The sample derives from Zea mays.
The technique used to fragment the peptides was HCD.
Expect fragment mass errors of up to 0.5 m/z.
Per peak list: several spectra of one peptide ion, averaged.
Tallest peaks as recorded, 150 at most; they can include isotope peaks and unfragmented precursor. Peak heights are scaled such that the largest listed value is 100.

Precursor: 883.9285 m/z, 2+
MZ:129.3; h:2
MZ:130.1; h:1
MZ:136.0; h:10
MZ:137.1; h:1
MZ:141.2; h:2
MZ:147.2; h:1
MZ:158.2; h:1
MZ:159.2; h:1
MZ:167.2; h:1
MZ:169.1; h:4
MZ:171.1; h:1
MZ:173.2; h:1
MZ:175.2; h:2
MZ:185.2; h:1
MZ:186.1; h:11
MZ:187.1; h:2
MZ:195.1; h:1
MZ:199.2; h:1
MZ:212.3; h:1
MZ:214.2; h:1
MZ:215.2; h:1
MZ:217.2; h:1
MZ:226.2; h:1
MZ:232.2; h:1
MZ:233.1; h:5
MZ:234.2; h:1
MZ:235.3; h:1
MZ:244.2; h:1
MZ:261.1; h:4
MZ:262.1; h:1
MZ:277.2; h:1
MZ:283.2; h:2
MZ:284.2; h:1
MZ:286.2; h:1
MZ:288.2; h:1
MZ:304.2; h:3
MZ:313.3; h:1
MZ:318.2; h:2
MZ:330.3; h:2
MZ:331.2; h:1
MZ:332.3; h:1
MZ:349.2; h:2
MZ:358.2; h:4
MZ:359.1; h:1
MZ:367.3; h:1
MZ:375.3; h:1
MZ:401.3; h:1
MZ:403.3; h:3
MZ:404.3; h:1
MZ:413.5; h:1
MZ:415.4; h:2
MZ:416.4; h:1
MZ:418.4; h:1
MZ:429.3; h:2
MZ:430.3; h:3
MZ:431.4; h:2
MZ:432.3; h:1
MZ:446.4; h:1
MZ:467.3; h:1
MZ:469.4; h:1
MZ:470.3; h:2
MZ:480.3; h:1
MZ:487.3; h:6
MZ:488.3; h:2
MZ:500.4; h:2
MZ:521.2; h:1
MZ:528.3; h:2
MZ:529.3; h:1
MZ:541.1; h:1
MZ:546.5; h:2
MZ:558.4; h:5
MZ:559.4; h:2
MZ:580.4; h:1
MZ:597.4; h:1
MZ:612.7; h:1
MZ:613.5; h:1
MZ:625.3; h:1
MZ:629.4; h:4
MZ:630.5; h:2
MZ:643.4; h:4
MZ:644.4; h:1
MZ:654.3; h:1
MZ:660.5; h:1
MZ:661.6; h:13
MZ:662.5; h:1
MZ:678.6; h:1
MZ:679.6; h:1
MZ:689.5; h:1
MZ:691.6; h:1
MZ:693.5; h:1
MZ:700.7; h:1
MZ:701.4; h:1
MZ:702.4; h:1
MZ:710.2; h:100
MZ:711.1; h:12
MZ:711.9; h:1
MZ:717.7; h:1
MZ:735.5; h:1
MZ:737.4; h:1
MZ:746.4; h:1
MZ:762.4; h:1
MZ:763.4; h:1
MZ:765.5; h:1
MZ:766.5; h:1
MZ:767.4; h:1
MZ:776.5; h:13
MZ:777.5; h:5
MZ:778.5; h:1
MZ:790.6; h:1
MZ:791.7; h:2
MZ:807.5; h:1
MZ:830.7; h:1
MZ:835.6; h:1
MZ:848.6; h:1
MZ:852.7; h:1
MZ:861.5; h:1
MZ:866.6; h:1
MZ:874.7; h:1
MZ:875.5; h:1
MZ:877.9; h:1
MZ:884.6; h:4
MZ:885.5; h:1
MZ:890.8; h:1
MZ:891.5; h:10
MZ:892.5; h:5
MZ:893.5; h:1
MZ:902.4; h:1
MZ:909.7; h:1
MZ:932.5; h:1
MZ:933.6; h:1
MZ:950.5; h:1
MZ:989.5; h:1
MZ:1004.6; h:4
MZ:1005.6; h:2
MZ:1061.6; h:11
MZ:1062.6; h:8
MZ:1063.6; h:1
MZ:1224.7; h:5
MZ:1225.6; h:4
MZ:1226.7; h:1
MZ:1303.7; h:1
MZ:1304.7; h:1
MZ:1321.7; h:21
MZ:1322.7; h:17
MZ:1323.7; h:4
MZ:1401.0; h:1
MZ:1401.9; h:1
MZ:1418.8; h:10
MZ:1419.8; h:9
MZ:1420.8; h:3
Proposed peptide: ANYPPYGIDFAAGPTGR
ID confidence: almost certain, 99%
Modifications: none
Calculated monoisotopic mass: 1765.8424 Da
Intensity explained: 64%
Cleavages seen: 13 of 16
Order not shown by the fragments: A1-N2, P14-G16
Ions assigned: 710.2 = y14²⁺; 1321.7 = y13; 1322.7 = y13+i; 661.6 = y13²⁺; 776.5 = y8; 1061.6 = y11; 186.1 = b2; 1418.8 = y14; 136.0 = imm. Y; 891.5 = y9; 1419.8 = y14+i; 1062.6 = y11+i; 487.3 = y5; 777.5 = y8+i; 558.4 = y6; 1224.7 = y12; 892.5 = y9+i; 1225.6 = y12+i; 629.4 = y7; 1004.6 = y10; 169.1 = b2-NH3; 430.3 = y4; 349.2 = b3; 1005.6 = y10+i; 175.2 = y1; 488.3 = y5+i; 630.5 = y7+i; 559.4 = y6+i